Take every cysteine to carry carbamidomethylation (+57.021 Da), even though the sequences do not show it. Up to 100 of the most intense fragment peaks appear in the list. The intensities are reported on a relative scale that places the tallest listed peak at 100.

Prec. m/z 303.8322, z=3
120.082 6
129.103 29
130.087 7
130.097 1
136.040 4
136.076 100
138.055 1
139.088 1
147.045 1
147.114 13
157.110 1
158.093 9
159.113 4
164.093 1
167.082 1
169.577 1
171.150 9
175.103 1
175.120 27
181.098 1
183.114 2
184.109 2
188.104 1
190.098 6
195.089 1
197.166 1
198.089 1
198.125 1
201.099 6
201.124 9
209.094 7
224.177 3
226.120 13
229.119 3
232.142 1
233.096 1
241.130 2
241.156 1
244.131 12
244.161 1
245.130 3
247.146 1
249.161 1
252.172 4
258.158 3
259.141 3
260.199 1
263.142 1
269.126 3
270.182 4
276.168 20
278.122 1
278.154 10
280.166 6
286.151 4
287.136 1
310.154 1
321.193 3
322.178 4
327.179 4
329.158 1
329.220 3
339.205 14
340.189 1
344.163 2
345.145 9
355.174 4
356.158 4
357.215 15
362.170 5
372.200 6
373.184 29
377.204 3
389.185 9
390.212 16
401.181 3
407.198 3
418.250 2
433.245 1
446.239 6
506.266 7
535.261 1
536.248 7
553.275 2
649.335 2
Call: DKLYNTR
Chance of being right: 98%
Not ruled out: -
PTMs: none; Precursor mass error: +3.5 ppm; Intensity explained: 54%; Order not fixed by the main ion series: D1-K2
Fragment matches: 175.120: y1 +R, 276.168: y2 +T, 390.212: y3 +N, 553.275: y4 +Y, 244.131: b2 +DK, 357.215: b3 +L, 157.110: y1-18, 158.093: y1-17, 258.158: y2-18, 259.141: y2-17, 372.200: y3-18, 373.184: y3-17, 535.261: y4-18, 536.248: y4-17, 649.335: y5-17, 226.120: b2-18, 339.205: b3-18, 340.189: b3-17, 329.220: a3, 136.076: Imm-Y

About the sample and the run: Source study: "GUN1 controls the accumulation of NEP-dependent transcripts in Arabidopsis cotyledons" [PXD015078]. Sample origin: Arabidopsis thaliana. Experimental condition: strain: Col-0; genotype: wild type; material: seedlings (cotyledons); treatment: none (no lincomycin); time: 6 days after sowing; extract: soluble protein fraction. Enzymatic digestion was performed using trypsin. Spectra from Q Exactive.